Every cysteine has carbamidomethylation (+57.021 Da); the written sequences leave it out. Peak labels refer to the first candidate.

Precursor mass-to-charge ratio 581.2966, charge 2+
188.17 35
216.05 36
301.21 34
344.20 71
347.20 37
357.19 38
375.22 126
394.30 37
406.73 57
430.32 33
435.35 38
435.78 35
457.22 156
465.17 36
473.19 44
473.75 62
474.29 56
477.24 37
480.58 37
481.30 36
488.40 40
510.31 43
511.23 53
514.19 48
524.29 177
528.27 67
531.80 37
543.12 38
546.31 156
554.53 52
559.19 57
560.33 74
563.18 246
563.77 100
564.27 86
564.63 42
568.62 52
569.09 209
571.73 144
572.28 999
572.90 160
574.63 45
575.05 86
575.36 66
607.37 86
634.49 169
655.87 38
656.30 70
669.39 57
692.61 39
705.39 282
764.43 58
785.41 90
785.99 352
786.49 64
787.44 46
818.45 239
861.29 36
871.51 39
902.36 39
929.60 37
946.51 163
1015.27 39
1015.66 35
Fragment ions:
y3 +DIK: 375.22
y4 +V: 474.29
y5 +C: 634.49
y6 +A: 705.39
y7 +L: 818.45
y8 +Q: 946.51
y8^2: 473.75
y9^2 +T: 524.29
b2 +NT: 216.05
b3 +Q: 344.20
b4 +L: 457.22
b5 +A: 528.27
b8 +CVD: 902.36
y3-H2O: 357.19
b5-H2O: 510.31
b5-NH3: 511.23
a2: 188.17
p-H2O^2: 572.28
Candidates, best first:
- NTQLACVDIK (near certain)
PTMs: only the fixed ones
Elemental formula: C48H84N14O17S
Calculated monoisotopic mass: 1160.5860 Da
Explained intensity: 46%
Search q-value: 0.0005
Precursor neutral mass: 1160.579 Da
Stretches of unproven order: I9-K10

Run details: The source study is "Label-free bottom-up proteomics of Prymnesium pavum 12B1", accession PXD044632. The biological source of the sample is Prymnesium parvum. Lyophilized cells lysed in urea/SDS buffer, sonicated, reduced (DTT), alkylated (IAA), trypsin digested; nanoLC C18 (150 mm) 183-min gradient, Orbitrap Fusion positive mode, data-dependent HCD with ion-trap MS2. The peptides result from digestion with trypsin. Instrument: Orbitrap Fusion, CID. MS2 resolution: low (0.5 m/z tolerance).